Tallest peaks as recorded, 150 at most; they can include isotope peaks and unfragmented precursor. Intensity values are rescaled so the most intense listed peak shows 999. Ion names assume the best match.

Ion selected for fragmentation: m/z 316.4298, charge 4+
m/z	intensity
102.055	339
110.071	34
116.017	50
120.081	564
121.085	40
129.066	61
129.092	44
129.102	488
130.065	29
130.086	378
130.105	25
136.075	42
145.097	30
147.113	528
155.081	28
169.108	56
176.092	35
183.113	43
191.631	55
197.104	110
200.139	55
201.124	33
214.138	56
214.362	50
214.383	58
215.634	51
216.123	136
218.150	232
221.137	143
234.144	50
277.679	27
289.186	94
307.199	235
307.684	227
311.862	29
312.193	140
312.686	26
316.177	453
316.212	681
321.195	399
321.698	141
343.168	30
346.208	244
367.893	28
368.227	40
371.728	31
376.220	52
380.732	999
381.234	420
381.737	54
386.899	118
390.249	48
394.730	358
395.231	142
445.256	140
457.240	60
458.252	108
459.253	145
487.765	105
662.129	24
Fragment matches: 147.113 -> y1, 218.150 -> y2, 289.186 -> y3, 145.097 -> y3²⁺, 346.208 -> y4, 221.137 -> b3²⁺, 277.679 -> b4²⁺, 321.195 -> b5²⁺, 394.730 -> b6²⁺, 459.253 -> b7²⁺, 487.765 -> b8²⁺, 129.102 -> y1-H2O, 130.086 -> y1-NH3, 200.139 -> y2-H2O, 201.124 -> y2-NH3, 457.240 -> y5-H2O, 312.193 -> b5-H2O²⁺, 312.686 -> b5-NH3²⁺, 129.066 -> int. GA, 102.055 -> imm E, 120.081 -> imm F, 121.085 -> imm F 13C, 130.105 -> y1-H2O 13C, 321.698 -> b5²⁺ 13C, 395.231 -> b6²⁺ 13C
Likeliest peptide: RQRLSFEGAAK
Match confidence: very high
Not ruled out: nothing close
Modified residues: none
Molecular formula: C54H91N19O16
Precursor error: +0.8 ppm
Bond coverage: 8 of 10
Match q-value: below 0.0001
Source protein: Centromere protein V (Cenpv, Q9CXS4)
Protein positions: 101-111
Protein's organism: Mus musculus

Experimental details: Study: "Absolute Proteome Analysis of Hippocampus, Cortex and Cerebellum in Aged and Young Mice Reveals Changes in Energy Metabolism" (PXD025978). The sample was obtained from Mus musculus. Recorded for this sample: strain: C57BL/10J; extract: SDS lysate, MED FASP LysC and trypsin digest. Digest: trypsin. The fragmentation method was HCD, and the measurements were made on Q Exactive HF.